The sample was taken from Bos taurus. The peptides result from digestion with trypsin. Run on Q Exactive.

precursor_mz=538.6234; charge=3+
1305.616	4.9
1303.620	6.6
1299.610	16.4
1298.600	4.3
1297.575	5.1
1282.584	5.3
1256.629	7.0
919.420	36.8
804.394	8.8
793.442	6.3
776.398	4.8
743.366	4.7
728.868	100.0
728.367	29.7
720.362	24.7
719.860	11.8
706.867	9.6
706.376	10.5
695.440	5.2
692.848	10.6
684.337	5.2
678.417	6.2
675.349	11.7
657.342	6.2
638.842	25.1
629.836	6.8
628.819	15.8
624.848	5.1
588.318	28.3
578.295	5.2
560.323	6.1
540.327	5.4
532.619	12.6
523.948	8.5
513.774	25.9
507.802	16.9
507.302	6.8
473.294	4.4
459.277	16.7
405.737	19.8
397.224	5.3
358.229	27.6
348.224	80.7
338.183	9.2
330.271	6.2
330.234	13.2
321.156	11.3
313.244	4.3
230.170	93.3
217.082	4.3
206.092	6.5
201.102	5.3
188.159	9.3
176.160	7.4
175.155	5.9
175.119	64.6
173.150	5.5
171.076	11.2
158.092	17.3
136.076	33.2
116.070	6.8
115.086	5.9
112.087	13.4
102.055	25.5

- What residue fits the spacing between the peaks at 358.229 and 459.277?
  The residue mass of threonine (T) is 101.048, which matches the gap of 101.048.

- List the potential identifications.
  [TMT6plex]-QTESEDK[TMT6plex]YR
Assignment confidence: 99%
Lower-ranked matches: none in contention

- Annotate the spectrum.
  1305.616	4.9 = unassigned
1303.620	6.6 = unassigned
1299.610	16.4 = unassigned
1298.600	4.3 = unassigned
1297.575	5.1 = unassigned
1282.584	5.3 = unassigned
1256.629	7.0 = y8
919.420	36.8 = b6
804.394	8.8 = b5
793.442	6.3 = y4-NH3
776.398	4.8 = a5
743.366	4.7 = unassigned
728.868	100.0 = unassigned
728.367	29.7 = unassigned
720.362	24.7 = unassigned
719.860	11.8 = unassigned
706.867	9.6 = unassigned
706.376	10.5 = unassigned
695.440	5.2 = y3
692.848	10.6 = unassigned
684.337	5.2 = unassigned
678.417	6.2 = y3-NH3
675.349	11.7 = b4
657.342	6.2 = b4-H2O
638.842	25.1 = b7²⁺
629.836	6.8 = b7-H2O²⁺
628.819	15.8 = y8²⁺
624.848	5.1 = unassigned
588.318	28.3 = b3
578.295	5.2 = y7²⁺
560.323	6.1 = a3
540.327	5.4 = unassigned
532.619	12.6 = precursor-H2O³⁺
523.948	8.5 = unassigned
513.774	25.9 = y6²⁺
507.802	16.9 = unassigned
507.302	6.8 = unassigned
473.294	4.4 = internal DK[TMT6plex]
459.277	16.7 = b2
405.737	19.8 = y4²⁺
397.224	5.3 = y4-NH3²⁺
358.229	27.6 = b1
348.224	80.7 = y3²⁺
338.183	9.2 = y2
330.271	6.2 = unassigned
330.234	13.2 = a1
321.156	11.3 = y2-NH3
313.244	4.3 = unassigned
230.170	93.3 = intact tag
217.082	4.3 = internal ES
206.092	6.5 = unassigned
201.102	5.3 = unassigned
188.159	9.3 = unassigned
176.160	7.4 = unassigned
175.155	5.9 = unassigned
175.119	64.6 = y1
173.150	5.5 = unassigned
171.076	11.2 = unassigned
158.092	17.3 = y1-NH3
136.076	33.2 = imm Y
116.070	6.8 = unassigned
115.086	5.9 = unassigned
112.087	13.4 = imm R-NH3
102.055	25.5 = imm E

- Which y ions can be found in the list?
  y1, y2, y3, y4, y6, y7 and y8.

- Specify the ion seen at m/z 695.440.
  The ion y3 gives the peak at m/z 695.440; it corresponds to the last 3 residues (KYR), charge 1+.

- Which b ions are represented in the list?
  b1, b2, b3, b4, b5, b6 and b7.